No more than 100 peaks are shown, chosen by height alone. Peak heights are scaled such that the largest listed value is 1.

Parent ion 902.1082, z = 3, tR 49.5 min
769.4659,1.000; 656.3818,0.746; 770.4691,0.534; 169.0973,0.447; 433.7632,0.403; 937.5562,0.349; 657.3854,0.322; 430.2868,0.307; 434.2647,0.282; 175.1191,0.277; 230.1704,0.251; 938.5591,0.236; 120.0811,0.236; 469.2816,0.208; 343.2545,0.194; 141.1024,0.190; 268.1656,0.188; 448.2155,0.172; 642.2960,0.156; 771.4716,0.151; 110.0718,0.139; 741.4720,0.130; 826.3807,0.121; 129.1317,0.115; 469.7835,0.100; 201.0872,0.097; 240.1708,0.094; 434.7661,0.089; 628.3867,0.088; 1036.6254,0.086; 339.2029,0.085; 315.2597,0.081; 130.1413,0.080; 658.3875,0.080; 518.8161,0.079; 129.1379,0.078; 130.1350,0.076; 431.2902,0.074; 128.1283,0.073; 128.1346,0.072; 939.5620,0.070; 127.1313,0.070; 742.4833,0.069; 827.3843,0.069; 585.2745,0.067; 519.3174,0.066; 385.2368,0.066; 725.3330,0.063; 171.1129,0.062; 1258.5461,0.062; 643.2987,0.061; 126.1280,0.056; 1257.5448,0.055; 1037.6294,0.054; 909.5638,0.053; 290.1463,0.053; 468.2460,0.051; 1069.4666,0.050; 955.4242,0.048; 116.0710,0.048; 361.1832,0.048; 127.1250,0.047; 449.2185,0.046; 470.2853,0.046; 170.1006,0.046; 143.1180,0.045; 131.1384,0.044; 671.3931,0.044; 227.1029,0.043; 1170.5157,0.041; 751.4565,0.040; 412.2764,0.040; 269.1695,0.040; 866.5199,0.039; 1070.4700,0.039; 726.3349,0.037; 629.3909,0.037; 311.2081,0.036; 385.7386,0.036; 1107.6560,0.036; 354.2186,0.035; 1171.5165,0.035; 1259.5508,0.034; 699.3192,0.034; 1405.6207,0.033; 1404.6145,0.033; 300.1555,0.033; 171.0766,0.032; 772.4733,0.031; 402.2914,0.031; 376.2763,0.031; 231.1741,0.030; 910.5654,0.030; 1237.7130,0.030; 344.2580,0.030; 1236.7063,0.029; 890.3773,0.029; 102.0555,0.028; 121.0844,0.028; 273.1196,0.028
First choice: (tmt)-LSPELPAVAEFSTNETM(ox)GHSADR
Certainty: 99%
Modifications: a TMT 6/10/11-plex tag on the N-terminus and oxidation on M17; Molecular formula: C112[13C]4H183N30[15N]O41S; Calculated monoisotopic mass: 2703.3013 Da; Mass error: +0.5 ppm; Matched intensity: 84%; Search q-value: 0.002; Protein's organism: Mus musculus; Peptide ends: one end was not made by the enzyme
Annotated peaks: 175.1191 y1, 290.1463 y2, 361.1832 y3, 448.2155 y4, 585.2745 y5, 642.2960 y6, 890.3773 y8, 343.2545 b1, 430.2868 b2, 656.3818 b4, 769.4659 b5, 866.5199 b6, 937.5562 b7, 1036.6254 b8, 1107.6560 b9, 1236.7063 b10, 273.1196 y2-NH3, 725.3330 y7-CH4SO, 826.3807 y8-CH4SO, 955.4242 y9-CH4SO, 1069.4666 y10-CH4SO, 1170.5157 y11-CH4SO, 1257.5448 y12-CH4SO, 1404.6145 y13-CH4SO, 412.2764 b2-H2O, 751.4565 b5-H2O, 315.2597 a1, 402.2914 a2, 628.3867 a4, 741.4720 a5, 909.5638 a7, 141.1024 internal PA-CO, 143.1180 internal AV-CO, 169.0973 internal PA, 171.1129 internal AV, 201.0872 internal AE, 227.1029 internal PE, 268.1656 internal PAV, 300.1555 internal VAE, 339.2029 internal PAVA, 468.2460 internal PAVAE, 102.0555 immonium E, 110.0718 immonium H, 120.0811 immonium F, 230.1704 cleaved tag, 126.1280 reporter, 127.1250 reporter, 127.1313 reporter, 128.1283 reporter, 128.1346 reporter, 129.1317 reporter, 129.1379 reporter, 130.1350 reporter, 130.1413 reporter, 131.1384 reporter, 121.0844 immonium F isotope, 170.1006 internal PA isotope, 231.1741 cleaved tag isotope, 269.1695 internal PAV isotope, 344.2580 b1 isotope, 431.2902 b2 isotope, 449.2185 y4 isotope, 629.3909 a4 isotope, 643.2987 y6 isotope, 657.3854 b4 isotope, 658.3875 b4 2nd isotope, 726.3349 y7-CH4SO isotope, 770.4691 b5 isotope, 771.4716 b5 2nd isotope, 772.4733 b5 3rd isotope, 827.3843 y8-CH4SO isotope, 910.5654 a7 isotope, 938.5591 b7 isotope, 939.5620 b7 2nd isotope, 1037.6294 b8 isotope, 1070.4700 y10-CH4SO isotope, 1171.5165 y11-CH4SO isotope, 1237.7130 b10 isotope, 1258.5461 y12-CH4SO isotope, 1259.5508 y12-CH4SO 2nd isotope, 1405.6207 y13-CH4SO isotope

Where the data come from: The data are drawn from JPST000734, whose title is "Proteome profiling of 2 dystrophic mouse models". Material from Mus musculus was analysed. Proteolysis: trypsin. These are HCD spectra acquired on Q Exactive.